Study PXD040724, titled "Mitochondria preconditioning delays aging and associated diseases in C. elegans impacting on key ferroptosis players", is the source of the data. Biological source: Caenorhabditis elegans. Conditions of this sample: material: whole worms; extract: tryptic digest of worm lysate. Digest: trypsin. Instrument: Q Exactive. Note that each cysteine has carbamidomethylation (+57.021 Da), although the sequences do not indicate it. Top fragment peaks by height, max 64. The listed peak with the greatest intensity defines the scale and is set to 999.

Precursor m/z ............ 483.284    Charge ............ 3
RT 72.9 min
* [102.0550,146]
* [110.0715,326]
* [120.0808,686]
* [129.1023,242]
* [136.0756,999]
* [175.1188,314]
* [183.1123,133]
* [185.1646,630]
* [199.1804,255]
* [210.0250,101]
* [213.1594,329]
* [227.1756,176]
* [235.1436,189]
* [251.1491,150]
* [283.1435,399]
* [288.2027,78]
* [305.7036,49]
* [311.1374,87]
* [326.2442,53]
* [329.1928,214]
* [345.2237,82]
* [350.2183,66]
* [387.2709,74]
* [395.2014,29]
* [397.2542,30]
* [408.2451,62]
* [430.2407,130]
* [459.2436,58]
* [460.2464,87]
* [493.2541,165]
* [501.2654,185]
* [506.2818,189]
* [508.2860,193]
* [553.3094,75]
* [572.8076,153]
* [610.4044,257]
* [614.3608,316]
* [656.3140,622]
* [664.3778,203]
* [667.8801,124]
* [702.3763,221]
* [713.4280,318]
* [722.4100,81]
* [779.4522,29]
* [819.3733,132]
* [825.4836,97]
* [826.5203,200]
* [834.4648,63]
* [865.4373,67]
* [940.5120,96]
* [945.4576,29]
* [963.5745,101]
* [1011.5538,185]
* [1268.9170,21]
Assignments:
  110.0715 Imm-H
  175.1188 y1
  329.1928 y3
  430.2407 y4
  614.3608 y6
  667.8801 y13^2
  713.4280 y7
  826.5203 y8
  963.5745 y9
Candidates, best first:
1. LNGTVHLVIATPGR	very high
Modified residues: none
Elemental formula: C64H110N20O18
Explained intensity: 20%
Bond coverage: 8 of 13
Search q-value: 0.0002
Protein: ATP-dependent RNA helicase cgh-1 (cgh-1, Q95YF3)
Observed mass: 1446.830 Da
Order not fixed by the main ion series: N2-V5, I9-A10, P12-G13